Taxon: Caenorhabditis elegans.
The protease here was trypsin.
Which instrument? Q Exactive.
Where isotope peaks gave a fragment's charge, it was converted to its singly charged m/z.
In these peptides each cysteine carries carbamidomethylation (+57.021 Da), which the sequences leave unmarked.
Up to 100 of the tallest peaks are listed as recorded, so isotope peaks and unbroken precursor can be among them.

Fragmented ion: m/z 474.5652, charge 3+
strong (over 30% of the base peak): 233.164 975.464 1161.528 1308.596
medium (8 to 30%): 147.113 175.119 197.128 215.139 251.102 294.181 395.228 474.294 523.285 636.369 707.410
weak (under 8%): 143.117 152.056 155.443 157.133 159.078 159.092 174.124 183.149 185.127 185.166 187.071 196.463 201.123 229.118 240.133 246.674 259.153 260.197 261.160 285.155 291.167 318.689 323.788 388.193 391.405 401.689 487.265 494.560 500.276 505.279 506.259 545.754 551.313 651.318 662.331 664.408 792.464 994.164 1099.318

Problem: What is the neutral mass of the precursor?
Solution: 1420.674 Da, found by subtracting 1.00728 from the m/z and multiplying the difference by 3.

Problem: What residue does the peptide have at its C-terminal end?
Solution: R, arginine.

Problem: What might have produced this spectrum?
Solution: LFADAEEEWRR, 0.99

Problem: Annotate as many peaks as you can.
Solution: 159.078 (AD-CO internal) | 159.092 (immonium W) | 175.119 (y(1)) | 187.071 (AD internal) | 233.164 (a(2)) | 259.153 (y(3)(2+)) | 261.160 (b(2)) | 388.193 (y(5)(2+)) | 500.276 (y(3)-NH3) | 545.754 (y(8)(2+)) | 975.464 (y(7)) | 1161.528 (y(9)) | 1308.596 (y(10))

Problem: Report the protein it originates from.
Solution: Vesicle-fusing ATPase (nsf-1, Q94392), residues 382 to 392.